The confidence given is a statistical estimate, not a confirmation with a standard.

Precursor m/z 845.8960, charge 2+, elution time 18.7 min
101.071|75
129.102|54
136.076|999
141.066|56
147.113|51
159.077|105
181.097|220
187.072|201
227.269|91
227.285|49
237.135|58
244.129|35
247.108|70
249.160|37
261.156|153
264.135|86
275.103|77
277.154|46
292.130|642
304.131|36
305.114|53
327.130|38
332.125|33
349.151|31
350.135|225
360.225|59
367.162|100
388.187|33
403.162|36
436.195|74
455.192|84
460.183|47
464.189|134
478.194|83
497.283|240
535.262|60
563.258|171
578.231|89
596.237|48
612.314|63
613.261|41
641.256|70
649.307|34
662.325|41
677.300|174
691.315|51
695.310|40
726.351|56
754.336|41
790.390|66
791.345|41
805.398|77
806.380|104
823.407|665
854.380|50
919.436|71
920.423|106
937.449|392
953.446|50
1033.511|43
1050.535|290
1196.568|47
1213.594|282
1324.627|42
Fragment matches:
mz,ion
147.113,y1 +K
261.156,y2 +N
360.225,y3 +V
497.283,y4 +H
612.314,y5 +D
726.351,y6 +N
823.407,y7 +P
937.449,y8 +N
1050.535,y9 +L
1213.594,y10 +Y
187.072,b2 +GE
350.135,b3 +Y
478.194,b4 +Q
641.256,b5 +Y
754.336,b6 +L
129.102,y1-H2O
244.129,y2-NH3
805.398,y7-H2O
806.380,y7-NH3
919.436,y8-H2O
920.423,y8-NH3
1033.511,y9-NH3
1196.568,y10-NH3
1324.627,y11-NH3
662.325,y11-H2O++
332.125,b3-H2O
460.183,b4-H2O
159.077,a2
613.261,a5
237.135,internal-HV
249.160,internal-YL-CO
264.135,internal-YQ-CO
277.154,internal-YL
292.130,internal-YQ
327.130,internal-PND
455.192,internal-YQY
464.189,internal-PNDH
563.258,internal-PNDHV
677.300,internal-PNDHVN
101.071,Imm-Q
136.076,Imm-Y
Top candidate: GEYQYLNPNDHVNK
Conf.: 99%
Mods: none | Intensity explained: 81% | Cleavages seen: 12 of 13 | Observed mass: 1689.777 Da | Residues the ladder does not order: G1-E2

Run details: The proteins had been digested by trypsin. Precursors were fragmented using HCD.